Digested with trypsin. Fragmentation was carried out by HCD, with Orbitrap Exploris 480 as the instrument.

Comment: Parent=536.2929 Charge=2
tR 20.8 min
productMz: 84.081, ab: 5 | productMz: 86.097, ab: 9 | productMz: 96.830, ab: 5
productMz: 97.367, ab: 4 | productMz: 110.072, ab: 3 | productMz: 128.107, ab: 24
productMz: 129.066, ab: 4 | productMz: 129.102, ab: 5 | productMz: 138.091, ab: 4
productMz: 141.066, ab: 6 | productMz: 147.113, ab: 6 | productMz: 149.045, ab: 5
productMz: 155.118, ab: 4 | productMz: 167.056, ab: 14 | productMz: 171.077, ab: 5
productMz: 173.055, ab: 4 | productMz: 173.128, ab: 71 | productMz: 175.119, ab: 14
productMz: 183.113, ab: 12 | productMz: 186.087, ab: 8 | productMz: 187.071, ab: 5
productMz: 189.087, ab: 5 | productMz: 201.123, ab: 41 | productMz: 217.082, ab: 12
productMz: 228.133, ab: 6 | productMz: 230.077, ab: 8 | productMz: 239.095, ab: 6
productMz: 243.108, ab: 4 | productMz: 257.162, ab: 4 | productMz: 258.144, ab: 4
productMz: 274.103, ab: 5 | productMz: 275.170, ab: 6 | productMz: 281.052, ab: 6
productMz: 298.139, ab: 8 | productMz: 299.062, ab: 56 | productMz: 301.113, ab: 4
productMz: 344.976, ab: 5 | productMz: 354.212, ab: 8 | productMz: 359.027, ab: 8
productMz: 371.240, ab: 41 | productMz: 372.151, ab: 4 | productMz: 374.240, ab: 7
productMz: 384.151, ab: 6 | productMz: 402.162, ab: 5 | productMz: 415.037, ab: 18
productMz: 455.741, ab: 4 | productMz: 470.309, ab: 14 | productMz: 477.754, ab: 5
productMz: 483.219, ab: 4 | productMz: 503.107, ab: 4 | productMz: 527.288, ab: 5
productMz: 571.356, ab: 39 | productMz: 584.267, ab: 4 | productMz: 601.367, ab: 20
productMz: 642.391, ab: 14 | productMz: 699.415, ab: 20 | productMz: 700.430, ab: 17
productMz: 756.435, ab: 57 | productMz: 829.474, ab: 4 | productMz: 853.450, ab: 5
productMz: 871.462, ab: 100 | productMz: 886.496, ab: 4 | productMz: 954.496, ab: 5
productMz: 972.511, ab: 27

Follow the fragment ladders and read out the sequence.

Precursor neutral mass is 1070.571 Da (m/z 536.2929, charge state 2+).

Take water plus a proton (19.018) as the start and read the y series from the C-terminus:
y1 175.119: +156.101 = R
y3 371.240: +196.121 = tentatively P + V, order unknown
y4 470.309: +99.069 = V
y5 571.356: +101.047 = T
y6 642.391: +71.035 = A
y7 699.415: +57.024 = G
y8 756.435: +57.020 = G
y9 871.462: +115.027 = D
y10 972.511: +101.049 = T
The gap from the last y ion to the whole peptide (MH+) is 99.07, which corresponds to V

That gives VTDGGATV{196.121}R; these steps do not settle the rest.

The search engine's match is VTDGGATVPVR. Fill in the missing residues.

PV accounts for the 196.121 gap (calc. 196.121).
Peptide mass: 1070.572 Da (calculated).

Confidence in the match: very strong
Labelled peaks: y(1) = 175.119 | y(3) = 371.240 | y(4) = 470.309 | y(5) = 571.356 | y(6) = 642.391 | y(7) = 699.415 | y(8) = 756.435 | y(9) = 871.462 | y(10) = 972.511 | b(2) = 201.123 | y(2)-NH3 = 257.162 | y(3)-NH3 = 354.212 | y(9)-H2O = 853.450 | y(10)-H2O = 954.496 | y(10)-H2O 2+ = 477.754 | b(2)-H2O = 183.113 | b(3)-H2O = 298.139 | b(6)-H2O = 483.219 | b(7)-H2O = 584.267 | a(2) = 173.128 | prec-H2O 2+ = 527.288 | int(GA) = 129.066 | int(DG) = 173.055 | int(GGA) = 186.087 | int(TD-CO) = 189.087 | int(TD) = 217.082 | int(DGG) = 230.077 | int(TDG) = 274.103 | int(DGGA) = 301.113